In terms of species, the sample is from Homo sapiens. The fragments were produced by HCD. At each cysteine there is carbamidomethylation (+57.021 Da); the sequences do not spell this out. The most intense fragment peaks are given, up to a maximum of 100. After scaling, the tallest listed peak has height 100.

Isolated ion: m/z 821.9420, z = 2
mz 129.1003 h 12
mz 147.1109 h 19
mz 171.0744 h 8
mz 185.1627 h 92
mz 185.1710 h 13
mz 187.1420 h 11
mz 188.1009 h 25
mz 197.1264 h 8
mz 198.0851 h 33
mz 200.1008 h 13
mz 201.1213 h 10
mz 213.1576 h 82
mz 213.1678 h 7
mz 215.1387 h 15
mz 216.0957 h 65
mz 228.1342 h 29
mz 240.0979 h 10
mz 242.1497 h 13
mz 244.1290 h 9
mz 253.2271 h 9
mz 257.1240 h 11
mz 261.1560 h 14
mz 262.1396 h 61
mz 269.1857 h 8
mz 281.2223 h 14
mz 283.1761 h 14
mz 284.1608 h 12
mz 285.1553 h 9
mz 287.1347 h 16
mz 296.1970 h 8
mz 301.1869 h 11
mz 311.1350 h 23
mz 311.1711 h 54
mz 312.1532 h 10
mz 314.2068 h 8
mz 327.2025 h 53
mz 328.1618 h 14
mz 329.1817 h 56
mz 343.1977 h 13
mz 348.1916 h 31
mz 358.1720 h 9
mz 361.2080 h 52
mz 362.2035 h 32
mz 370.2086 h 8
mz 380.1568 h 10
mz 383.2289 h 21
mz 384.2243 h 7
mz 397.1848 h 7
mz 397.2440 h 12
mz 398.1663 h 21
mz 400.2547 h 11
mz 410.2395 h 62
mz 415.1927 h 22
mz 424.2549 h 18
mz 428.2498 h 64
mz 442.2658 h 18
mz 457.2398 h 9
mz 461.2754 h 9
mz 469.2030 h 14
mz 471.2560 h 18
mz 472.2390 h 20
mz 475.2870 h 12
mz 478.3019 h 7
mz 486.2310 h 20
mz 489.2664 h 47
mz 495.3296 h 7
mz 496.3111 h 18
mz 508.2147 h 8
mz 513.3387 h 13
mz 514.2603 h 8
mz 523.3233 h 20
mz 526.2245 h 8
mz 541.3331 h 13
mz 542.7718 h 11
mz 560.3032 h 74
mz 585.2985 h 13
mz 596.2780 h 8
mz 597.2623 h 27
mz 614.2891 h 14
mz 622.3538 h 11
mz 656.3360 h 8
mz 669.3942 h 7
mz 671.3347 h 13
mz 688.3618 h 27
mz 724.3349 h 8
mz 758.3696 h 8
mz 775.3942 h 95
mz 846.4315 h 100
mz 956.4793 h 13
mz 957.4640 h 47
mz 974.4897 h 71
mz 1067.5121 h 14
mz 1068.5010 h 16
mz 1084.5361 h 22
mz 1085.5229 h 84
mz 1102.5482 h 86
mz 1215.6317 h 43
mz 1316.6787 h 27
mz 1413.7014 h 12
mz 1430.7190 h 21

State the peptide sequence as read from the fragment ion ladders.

Neutral mass 1641.869 Da (precursor m/z 821.9420, 2+).

The y ladder begins at 19.018 (water plus a proton) and is read from the C-terminus:
y1 147.1109: +128.0931 = K
y2 262.1396: +115.0287 = D
y3 361.2080: +99.0684 = V
y4 489.2664: +128.0584 = Q
y5 560.3032: +71.0368 = A
y6 688.3618: +128.0586 = Q
y7 775.3942: +87.0324 = S
y8 846.4315: +71.0373 = A
y9 974.4897: +128.0582 = Q
y10 1102.5482: +128.0585 = Q
y11 1215.6317: +113.0835 = L/I
y12 1316.6787: +101.0470 = T
y13 1430.7190: +114.0403 = N
Last y ion to MH+: 212.16 = possibly L/I + V

Beginning at a proton (1.007), read the b ions from the N-terminus:
b2 213.1576: +212.1503 = possibly L/I + V
b3 327.2025: +114.0449 = N
b4 428.2498: +101.0473 = T
b5 541.3331: +113.0833 = L/I
b6 669.3942: +128.0611 = Q

Reading, N- to C-terminus: [212.1503]NTLQQASQAQVDK (unresolved stretches are given as masses). L = Leu or Ile.

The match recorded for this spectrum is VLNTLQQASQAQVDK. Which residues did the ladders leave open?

- VL: calculated 212.152, observed 212.1503
The peptide's calculated mass is 1641.869 Da.

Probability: 99%
Marked peaks: y1 (147.11) | a2 (185.16) | int(TL-CO) (187.14) | int(NT-CO) (188.10) | int(TL-H2O) (197.13) | int(NT-H2O) (198.09) | int(QA) (200.10) | b2 (213.16) | int(TL) (215.14) | int(NT) (216.10) | int(LN) (228.13) | int(LQ) (242.15) | y2-H2O (244.13) | int(QQ) (257.12) | y2 (262.14) | int(QAS) (287.13) | int(LNT-H2O) (311.17) | b3 (327.20) | int(QQA) (328.16) | int(LNT) (329.18) | y3-H2O (343.20) | int(ASQA) (358.17) | y3 (361.21) | int(LQQ) (370.21) | a4 (400.25) | b4-H2O (410.24) | int(QQAS) (415.19) | b4 (428.25) | int(LNTL) (442.27) | int(NTLQ) (457.24) | y4-H2O (471.26) | y4-NH3 (472.24) | y4 (489.27) | a5 (513.34) | b5-H2O (523.32) | b5 (541.33) | y10-H2O^2+ (542.77) | y5 (560.30) | b6 (669.39) | y6-NH3 (671.33) | y6 (688.36) | y7-NH3 (758.37) | y7 (775.39) | y8 (846.43) | y9-H2O (956.48) | y9-NH3 (957.46) | y9 (974.49) | y10-H2O (1084.54) | y10-NH3 (1085.52) | y10 (1102.55) | y11 (1215.63) | y12 (1316.68) | y13-NH3 (1413.70) | y13 (1430.72)